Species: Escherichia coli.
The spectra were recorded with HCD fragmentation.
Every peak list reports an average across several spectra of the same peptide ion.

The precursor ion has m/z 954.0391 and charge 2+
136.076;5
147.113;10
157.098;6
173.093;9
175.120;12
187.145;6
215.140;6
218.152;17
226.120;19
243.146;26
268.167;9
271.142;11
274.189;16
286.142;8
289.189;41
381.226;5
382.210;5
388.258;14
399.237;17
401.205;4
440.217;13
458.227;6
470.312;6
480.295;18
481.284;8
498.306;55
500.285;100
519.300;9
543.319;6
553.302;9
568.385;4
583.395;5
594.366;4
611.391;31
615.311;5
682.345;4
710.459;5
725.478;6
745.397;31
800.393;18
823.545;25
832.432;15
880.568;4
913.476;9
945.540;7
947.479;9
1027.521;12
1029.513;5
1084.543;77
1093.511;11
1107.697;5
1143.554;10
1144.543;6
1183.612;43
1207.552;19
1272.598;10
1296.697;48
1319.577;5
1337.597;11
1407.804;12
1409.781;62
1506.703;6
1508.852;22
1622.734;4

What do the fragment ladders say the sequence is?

In neutral form, the 2+ precursor at m/z 954.0391 has a mass of 1906.064 Da.

Take water plus a proton (19.018) as the start and read the y series from the C-terminus:
y1 175.120: +156.102 = R
y2 274.189: +99.069 = V
y4 500.285: +226.096 = possibly E + P (order not shown)
y5 615.311: +115.026 = D
y7 800.393: +185.082 = possibly A + N, or G + Q (order not shown)
y8 913.476: +113.083 = L/I
y9 1027.521: +114.045 = N
y10 1084.543: +57.022 = G
y11 1183.612: +99.069 = V
y12 1296.697: +113.085 = L/I
y13 1409.781: +113.084 = L/I
y14 1508.852: +99.071 = V
From the last y ion to the intact peptide (MH+): 398.22 = an unresolved gap

b ions, from the N-terminus, starting at a proton (1.007):
b(n) 157.098: +156.091 = possibly R, or G + V (order not shown)
b(n) 271.142: +114.044 = N
b(n) 399.237: +128.095 = K
b(n) 498.306: +99.069 = V
b(n) 611.391: +113.085 = L/I
b(n) 823.545: +212.154 = possibly L/I + V (order not shown)
b(n) 880.568: +57.023 = G
b(n) 1107.697: +227.129 = possibly A + R, or L/I + N, or Q + V (order not shown)
b(n) 1407.804: +300.107 = possibly H + Y, or N + W (order not shown)

Together the steps give [156.091]NKVLLVGNL[185.082]D[226.096]VR, with each open stretch written as its mass. Any L could be I.

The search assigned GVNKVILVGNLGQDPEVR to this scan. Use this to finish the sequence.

GV weighs 156.090, for the gap of 156.091.
GQ weighs 185.080, for the gap of 185.082.
PE weighs 226.095, for the gap of 226.096.
Total: 1906.064 Da calculated, 1906.064 Da from the precursor.

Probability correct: 0.99
Labelled peaks: y1 +R at 175.120, y2 +V at 274.189, y4 +PE at 500.285, y5 +D at 615.311, y7 +GQ at 800.393, y8 +L at 913.476, y9 +N at 1027.521, y10 +G at 1084.543, y11 +V at 1183.612, y12 +L at 1296.697, y13 +I at 1409.781, y14 +V at 1508.852, b2 +GV at 157.098, b3 +N at 271.142, b4 +K at 399.237, b5 +V at 498.306, b6 +I at 611.391, b8 +LV at 823.545, b9 +G at 880.568, b11 +NL at 1107.697, b14 +GQD at 1407.804, b4-H2O at 381.226, b4-NH3 at 382.210, b5-H2O at 480.295, b5-NH3 at 481.284, b6-NH3 at 594.366, a3 at 243.146, a5 at 470.312, a6 at 583.395